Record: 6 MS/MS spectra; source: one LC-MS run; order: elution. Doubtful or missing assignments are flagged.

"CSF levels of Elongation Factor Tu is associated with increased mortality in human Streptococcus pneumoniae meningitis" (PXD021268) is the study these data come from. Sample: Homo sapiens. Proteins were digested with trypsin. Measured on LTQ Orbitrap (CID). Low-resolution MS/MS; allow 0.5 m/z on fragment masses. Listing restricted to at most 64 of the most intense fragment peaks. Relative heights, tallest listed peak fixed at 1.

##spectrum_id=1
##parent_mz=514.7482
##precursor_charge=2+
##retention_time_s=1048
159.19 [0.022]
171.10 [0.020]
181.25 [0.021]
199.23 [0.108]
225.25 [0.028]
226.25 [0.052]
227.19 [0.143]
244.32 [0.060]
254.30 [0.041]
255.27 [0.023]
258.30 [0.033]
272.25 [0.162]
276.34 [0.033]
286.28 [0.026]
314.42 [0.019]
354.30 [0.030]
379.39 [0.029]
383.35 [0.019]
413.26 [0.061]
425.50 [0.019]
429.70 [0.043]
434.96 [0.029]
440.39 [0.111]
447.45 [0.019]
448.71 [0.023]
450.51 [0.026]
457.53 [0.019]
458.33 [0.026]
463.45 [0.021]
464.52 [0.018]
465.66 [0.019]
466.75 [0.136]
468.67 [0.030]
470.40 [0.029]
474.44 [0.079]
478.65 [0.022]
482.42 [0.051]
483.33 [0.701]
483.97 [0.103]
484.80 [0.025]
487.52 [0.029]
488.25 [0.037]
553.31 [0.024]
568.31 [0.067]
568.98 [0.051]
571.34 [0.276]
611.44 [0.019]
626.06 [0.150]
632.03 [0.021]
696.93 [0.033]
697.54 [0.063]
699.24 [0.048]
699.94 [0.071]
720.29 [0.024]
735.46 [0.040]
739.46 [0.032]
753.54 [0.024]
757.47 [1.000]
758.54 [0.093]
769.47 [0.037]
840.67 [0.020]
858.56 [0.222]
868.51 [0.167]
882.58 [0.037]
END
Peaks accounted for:
- 276.34: y2+
- 413.26: y3+
- 571.34: y5+
- 757.47: y6+
- 858.56: y7+
- 171.10: b1+
- 272.25: b2+
- 458.33: b3+
- 753.54: b6+
- 882.58: b7+
- 258.30: y2-H2O+
- 483.33: y4-NH3+
- 553.31: y5-H2O+
- 739.46: y6-H2O+
- 254.30: b2-H2O+
- 440.39: b3-H2O+
- 735.46: b6-H2O+
- 244.32: a2+
- 159.19: imm W
- 758.54: y6+ isotope
Peptide matches:
* [Carbamidomethyl]-LTWASHEK	high
Bond coverage: 6 of 7; Protein match: Protein S100-A9 (S100A9, P06702)

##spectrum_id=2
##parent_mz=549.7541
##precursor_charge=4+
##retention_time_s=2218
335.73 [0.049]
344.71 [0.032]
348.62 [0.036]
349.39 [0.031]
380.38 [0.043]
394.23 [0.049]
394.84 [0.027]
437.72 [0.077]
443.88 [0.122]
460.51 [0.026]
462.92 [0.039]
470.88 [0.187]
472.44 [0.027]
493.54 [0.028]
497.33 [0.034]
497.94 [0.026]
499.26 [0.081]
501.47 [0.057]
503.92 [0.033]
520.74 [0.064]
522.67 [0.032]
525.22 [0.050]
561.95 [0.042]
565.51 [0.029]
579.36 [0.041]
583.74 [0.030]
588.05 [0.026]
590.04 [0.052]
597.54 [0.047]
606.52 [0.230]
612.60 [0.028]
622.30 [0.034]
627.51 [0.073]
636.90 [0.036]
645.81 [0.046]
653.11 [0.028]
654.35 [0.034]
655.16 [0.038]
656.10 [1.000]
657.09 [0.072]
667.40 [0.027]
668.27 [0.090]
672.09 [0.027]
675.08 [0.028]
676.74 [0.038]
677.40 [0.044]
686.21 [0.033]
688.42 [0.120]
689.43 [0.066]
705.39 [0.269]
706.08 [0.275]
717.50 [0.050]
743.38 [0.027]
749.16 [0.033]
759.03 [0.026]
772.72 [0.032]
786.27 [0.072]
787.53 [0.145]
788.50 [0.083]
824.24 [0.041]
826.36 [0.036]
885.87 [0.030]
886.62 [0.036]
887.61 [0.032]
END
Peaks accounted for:
- 606.52: y10++
- 656.10: y11++
- 705.39: y12++
- 688.42: b6+
- 787.53: b7+
- 443.88: b8++
- 470.88: y8++ or y12+++
- 689.43: b6+ isotope
- 788.50: b7+ isotope
Peptide matches:
* TPEVTC[Carbamidomethyl]VVVD[Carbamidomethyl]VSHEDPEVK	very low
* TPEVTC[Carbamidomethyl]VVVDVSH[Carbamidomethyl]EDPEVK	very low
* TPEVTC[Carbamidomethyl]VVVDVSHE[Carbamidomethyl]DPEVK	very low
Too few site-determining ions to place the modification firmly.

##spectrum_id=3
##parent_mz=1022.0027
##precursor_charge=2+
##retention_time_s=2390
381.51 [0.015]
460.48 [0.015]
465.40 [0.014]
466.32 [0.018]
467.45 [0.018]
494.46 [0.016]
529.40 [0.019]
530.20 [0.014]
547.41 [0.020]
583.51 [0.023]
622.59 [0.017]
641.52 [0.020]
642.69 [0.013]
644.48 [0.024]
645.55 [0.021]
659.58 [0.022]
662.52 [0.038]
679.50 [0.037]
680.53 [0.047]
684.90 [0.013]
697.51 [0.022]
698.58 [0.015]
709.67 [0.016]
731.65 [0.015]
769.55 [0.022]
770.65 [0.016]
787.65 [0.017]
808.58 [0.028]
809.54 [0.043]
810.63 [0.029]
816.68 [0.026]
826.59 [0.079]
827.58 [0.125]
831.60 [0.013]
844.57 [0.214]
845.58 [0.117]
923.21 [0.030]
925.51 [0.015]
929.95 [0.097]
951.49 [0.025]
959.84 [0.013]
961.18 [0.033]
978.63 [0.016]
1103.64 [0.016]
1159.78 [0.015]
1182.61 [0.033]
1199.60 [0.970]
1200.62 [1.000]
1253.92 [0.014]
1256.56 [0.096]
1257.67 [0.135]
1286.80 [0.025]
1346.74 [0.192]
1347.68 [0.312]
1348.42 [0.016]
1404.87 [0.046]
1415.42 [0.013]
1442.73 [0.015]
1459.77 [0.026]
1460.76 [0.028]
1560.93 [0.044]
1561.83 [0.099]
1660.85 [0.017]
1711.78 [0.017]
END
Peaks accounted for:
- 1199.60: y11+
- 1346.74: y12+
- 1459.77: y13+
- 1560.93: y14+
- 929.95: y17++
- 697.51: b7+
- 844.57: b8+
- 1182.61: y11-NH3+
- 679.50: b7-H2O+
- 680.53: b7-NH3+
- 826.59: b8-H2O+
- 827.58: b8-NH3+
- 816.68: a8+
- 845.58: b8+ isotope
- 1460.76: y13+ isotope
Peptide matches:
* ANPTVTLFPPSSEELQANK	high
Bond coverage: 5 of 18

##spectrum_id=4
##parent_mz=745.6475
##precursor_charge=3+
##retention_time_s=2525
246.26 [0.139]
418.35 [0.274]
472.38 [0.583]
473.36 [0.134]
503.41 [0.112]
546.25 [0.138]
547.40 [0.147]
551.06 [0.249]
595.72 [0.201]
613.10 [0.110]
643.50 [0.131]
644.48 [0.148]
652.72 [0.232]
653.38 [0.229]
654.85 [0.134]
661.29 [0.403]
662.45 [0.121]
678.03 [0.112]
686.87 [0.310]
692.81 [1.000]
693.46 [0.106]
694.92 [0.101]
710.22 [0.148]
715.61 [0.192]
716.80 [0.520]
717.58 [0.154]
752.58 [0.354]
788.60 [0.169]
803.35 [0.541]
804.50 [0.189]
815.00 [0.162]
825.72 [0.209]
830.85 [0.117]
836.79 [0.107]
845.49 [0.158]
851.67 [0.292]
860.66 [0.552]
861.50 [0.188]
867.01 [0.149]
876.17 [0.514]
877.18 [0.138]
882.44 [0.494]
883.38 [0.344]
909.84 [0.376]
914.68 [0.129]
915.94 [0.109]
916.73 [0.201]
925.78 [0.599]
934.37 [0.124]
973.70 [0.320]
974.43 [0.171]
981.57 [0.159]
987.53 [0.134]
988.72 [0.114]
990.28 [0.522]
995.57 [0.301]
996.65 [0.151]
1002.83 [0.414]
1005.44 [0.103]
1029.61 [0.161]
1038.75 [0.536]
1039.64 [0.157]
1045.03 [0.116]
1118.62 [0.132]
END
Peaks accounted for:
- 418.35: y3+
- 547.40: y4+
- 661.29: y5+
- 546.25: b4+
- 1005.44: b9+
- 503.41: b9++
- 1118.62: b10+
- 595.72: b11++
- 652.72: b12++
- 752.58: b14++
- 909.84: b17++
- 1002.83: b18++
- 716.80: y13++ or b13++
- 803.35: y7+ or b7+
- 662.45: y5+ isotope
Peptide matches:
* [Carbamidomethyl]-FFGHGAEDSLADQAANEWGR	low
* FFGHGAED[Carbamidomethyl]SLADQAANEWGR	very low
* FFGH[Carbamidomethyl]GAEDSLADQAANEWGR	very low
Too few site-determining ions to place the modification firmly.

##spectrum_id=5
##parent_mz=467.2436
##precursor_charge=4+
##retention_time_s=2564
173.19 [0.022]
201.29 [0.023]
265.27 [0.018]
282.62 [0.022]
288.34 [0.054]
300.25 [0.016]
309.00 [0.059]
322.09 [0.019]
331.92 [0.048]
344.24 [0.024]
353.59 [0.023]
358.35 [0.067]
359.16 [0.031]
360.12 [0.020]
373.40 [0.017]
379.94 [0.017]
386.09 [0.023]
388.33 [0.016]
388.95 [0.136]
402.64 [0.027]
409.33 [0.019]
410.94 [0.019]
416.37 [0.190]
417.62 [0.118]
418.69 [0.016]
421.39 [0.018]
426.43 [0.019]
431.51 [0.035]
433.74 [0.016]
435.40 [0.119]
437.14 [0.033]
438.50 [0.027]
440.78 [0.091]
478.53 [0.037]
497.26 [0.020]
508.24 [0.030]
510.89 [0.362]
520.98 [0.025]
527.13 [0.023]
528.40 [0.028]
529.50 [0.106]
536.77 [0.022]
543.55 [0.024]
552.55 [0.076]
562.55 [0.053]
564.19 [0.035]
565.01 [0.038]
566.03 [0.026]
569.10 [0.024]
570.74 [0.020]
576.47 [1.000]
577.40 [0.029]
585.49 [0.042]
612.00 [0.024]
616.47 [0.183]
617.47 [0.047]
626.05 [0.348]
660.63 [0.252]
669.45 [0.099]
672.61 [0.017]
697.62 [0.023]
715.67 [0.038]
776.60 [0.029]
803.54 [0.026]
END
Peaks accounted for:
- 288.34: y2+
- 416.37: y3+
- 529.50: y4+
- 616.47: y5+
- 715.67: y6+
- 776.60: b6+
- 388.95: b6++
- 510.89: b8++
- 576.47: b9++
- 626.05: b10++
- 669.45: b11++
- 660.63: b11-H2O++
- 617.47: y5+ isotope
Peptide matches:
* [Carbamidomethyl]-ARPHAWPFMVSLQLR	low
* ARPH[Carbamidomethyl]AWPFMVSLQLR	very low
Too few site-determining ions to place the modification firmly.

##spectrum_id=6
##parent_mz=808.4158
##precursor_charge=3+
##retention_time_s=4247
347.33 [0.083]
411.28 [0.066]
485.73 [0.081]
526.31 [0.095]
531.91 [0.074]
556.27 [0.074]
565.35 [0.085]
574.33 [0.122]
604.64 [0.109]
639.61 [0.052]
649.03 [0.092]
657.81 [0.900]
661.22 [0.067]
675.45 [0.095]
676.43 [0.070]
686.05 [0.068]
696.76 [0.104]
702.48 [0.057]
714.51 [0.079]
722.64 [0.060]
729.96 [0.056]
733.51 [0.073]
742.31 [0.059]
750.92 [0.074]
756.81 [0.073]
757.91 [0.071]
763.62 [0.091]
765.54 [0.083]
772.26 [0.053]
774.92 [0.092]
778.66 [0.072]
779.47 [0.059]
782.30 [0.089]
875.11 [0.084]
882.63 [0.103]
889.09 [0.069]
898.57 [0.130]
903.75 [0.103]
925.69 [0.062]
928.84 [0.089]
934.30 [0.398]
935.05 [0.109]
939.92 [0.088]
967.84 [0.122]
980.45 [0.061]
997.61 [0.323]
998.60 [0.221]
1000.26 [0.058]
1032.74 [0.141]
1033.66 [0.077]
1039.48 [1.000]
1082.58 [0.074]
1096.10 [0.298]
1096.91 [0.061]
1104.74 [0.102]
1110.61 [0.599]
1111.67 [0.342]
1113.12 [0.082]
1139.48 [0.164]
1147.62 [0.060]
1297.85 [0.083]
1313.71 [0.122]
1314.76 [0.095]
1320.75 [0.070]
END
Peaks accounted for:
- 347.33: y3+
- 574.33: y5+
- 675.45: y6+
- 903.75: y8+
- 1032.74: y9+
- 1313.71: y12+
- 657.81: y12++
- 763.62: y14++
- 898.57: b8+
- 997.61: b9+
- 1110.61: b10+
- 604.64: b11++
- 1320.75: b12+
- 661.22: b12++
- 696.76: b13++
- 875.11: b16++
- 925.69: b17++
- 1039.48: b19++
- 1139.48: b21++
- 765.54: b7-H2O+
- 998.60: b9+ isotope
- 1033.66: y9+ isotope
- 1111.67: b10+ isotope
- 1314.76: y12+ isotope
Peptide matches:
* [Carbamidomethyl]-VPTADLEDVLPLAEDITNILSK	very low
* VPTADLE[Carbamidomethyl]DVLPLAEDITNILSK	very low
Too few site-determining ions to place the modification firmly.